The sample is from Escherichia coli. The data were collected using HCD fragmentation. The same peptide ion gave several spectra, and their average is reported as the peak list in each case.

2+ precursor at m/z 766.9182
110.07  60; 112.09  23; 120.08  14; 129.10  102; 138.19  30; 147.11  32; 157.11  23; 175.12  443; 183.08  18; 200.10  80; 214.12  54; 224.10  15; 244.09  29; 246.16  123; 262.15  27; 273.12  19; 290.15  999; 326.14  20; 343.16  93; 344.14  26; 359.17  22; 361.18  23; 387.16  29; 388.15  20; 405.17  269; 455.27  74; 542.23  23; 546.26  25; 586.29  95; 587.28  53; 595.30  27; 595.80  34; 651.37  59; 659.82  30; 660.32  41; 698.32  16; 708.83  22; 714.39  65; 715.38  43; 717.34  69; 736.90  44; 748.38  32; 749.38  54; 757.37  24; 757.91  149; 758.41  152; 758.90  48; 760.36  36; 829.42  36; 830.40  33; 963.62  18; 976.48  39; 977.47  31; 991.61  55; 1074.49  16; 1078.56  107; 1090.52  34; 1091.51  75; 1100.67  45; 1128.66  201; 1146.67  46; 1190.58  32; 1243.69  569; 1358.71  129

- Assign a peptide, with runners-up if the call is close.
  AQVRPLAVGVHN(deam)DR (prob. 99%)

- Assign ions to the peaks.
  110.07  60 [imm. H]; 112.09  23 [imm. R-NH3]; 120.08  14 [n/a]; 129.10  102 [n/a]; 138.19  30 [n/a]; 147.11  32 [n/a]; 157.11  23 [y1-H2O]; 175.12  443 [y1]; 183.08  18 [b2-NH3]; 200.10  80 [b2]; 214.12  54 [n/a]; 224.10  15 [n/a]; 244.09  29 [n/a]; 246.16  123 [n/a]; 262.15  27 [n/a]; 273.12  19 [y2-NH3]; 290.15  999 [y2]; 326.14  20 [n/a]; 343.16  93 [n/a]; 344.14  26 [n/a]; 359.17  22 [n/a]; 361.18  23 [n/a]; 387.16  29 [y3-H2O]; 388.15  20 [y3-NH3]; 405.17  269 [y3]; 455.27  74 [b4]; 542.23  23 [y4]; 546.26  25 [n/a]; 586.29  95 [n/a]; 587.28  53 [n/a]; 595.30  27 [n/a]; 595.80  34 [n/a]; 651.37  59 [n/a]; 659.82  30 [n/a]; 660.32  41 [n/a]; 698.32  16 [y6]; 708.83  22 [n/a]; 714.39  65 [n/a]; 715.38  43 [n/a]; 717.34  69 [n/a]; 736.90  44 [n/a]; 748.38  32 [n/a]; 749.38  54 [n/a]; 757.37  24 [n/a]; 757.91  149 [precursor-H2O²⁺]; 758.41  152 [precursor-NH3²⁺]; 758.90  48 [precursor-NH3²⁺ iso1]; 760.36  36 [n/a]; 829.42  36 [n/a]; 830.40  33 [n/a]; 963.62  18 [a10]; 976.48  39 [n/a]; 977.47  31 [n/a]; 991.61  55 [b10]; 1074.49  16 [n/a]; 1078.56  107 [y10]; 1090.52  34 [n/a]; 1091.51  75 [n/a]; 1100.67  45 [a11]; 1128.66  201 [b11]; 1146.67  46 [n/a]; 1190.58  32 [n/a]; 1243.69  569 [b12]; 1358.71  129 [b13]